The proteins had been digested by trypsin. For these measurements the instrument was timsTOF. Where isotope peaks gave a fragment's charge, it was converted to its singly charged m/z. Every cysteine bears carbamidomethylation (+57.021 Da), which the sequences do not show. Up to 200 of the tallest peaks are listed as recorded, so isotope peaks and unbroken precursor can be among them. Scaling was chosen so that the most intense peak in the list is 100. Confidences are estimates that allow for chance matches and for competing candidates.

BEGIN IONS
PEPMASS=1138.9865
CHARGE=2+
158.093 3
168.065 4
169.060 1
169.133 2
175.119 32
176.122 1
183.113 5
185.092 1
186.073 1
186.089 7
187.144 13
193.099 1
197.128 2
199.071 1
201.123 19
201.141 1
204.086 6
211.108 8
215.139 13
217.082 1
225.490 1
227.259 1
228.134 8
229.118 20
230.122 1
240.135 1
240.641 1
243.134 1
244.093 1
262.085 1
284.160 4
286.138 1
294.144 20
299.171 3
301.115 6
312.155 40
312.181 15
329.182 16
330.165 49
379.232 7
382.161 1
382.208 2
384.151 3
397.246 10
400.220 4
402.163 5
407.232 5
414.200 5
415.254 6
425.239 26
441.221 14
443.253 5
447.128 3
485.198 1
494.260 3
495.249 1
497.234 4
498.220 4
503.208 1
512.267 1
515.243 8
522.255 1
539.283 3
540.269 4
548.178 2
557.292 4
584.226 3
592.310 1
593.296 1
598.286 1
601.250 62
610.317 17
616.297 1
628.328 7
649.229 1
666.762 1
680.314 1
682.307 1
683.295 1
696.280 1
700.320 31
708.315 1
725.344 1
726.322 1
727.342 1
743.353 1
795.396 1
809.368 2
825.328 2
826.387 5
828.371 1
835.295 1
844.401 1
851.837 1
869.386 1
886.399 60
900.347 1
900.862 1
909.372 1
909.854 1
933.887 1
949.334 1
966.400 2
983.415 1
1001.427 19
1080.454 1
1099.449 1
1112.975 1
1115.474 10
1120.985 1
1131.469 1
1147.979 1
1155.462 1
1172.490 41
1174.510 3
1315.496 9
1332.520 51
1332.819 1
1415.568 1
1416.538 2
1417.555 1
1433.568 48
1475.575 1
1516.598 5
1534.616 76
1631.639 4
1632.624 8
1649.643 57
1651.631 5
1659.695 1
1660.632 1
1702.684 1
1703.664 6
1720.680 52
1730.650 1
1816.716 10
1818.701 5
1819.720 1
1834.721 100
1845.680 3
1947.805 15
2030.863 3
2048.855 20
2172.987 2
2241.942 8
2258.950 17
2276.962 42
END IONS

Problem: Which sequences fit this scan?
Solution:
1. EVTINADTTCGNDWVCEHR (very high, 99%)

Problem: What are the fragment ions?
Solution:
158.093,y(1)-NH3
175.119,y(1)
176.122,y(1) iso1
186.089,internal NA
187.144,internal TI-CO
197.128,internal TI-H2O
199.071,internal DT-H2O
201.123,a(2)
211.108,b(2)-H2O
215.139,internal TI
217.082,internal DT
228.134,internal IN
229.118,b(2)
230.122,b(2) iso1
262.085,internal TC
299.171,internal INA
301.115,internal NAD
312.155,b(3)-H2O
312.181,y(2)
329.182,internal TIN
330.165,b(3)
400.220,internal TINA
402.163,internal NADT
414.200,internal INAD
415.254,a(4)
425.239,b(4)-H2O
441.221,y(3)
443.253,b(4)
447.128,internal CGND
539.283,b(5)-H2O
540.269,b(5)-NH3
557.292,b(5)
584.226,y(4)-NH3
601.250,y(4)
610.317,b(6)-H2O
628.328,b(6)
666.762,y(10)++
682.307,y(5)-H2O
683.295,y(5)-NH3
700.320,y(5)
725.344,b(7)-H2O
743.353,b(7)
825.328,y(13)++
826.387,b(8)-H2O
844.401,b(8)
851.837,y(14)-H2O++
886.399,y(6)
983.415,y(7)-H2O
1001.427,y(7)
1115.474,y(8)
1155.462,y(9)-NH3
1172.490,y(9)
1315.496,y(10)-NH3
1332.520,y(10)
1415.568,y(11)-H2O
1416.538,y(11)-NH3
1433.568,y(11)
1516.598,y(12)-H2O
1534.616,y(12)
1631.639,y(13)-H2O
1632.624,y(13)-NH3
1649.643,y(13)
1659.695,b(15)-NH3
1702.684,y(14)-H2O
1703.664,y(14)-NH3
1720.680,y(14)
1816.716,y(15)-H2O
1834.721,y(15)
1947.805,y(16)
2048.855,y(17)
2276.962,precursor

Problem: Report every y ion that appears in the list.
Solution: y1, y2, y3, y4, y5, y6, y7, y8, y9, y10, y11, y12, y13, y14, y15, y16 and y17.

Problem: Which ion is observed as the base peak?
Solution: m/z 1834.721: y(15), the last 15 residues (NADTTCGNDWVCEHR), charge 1+.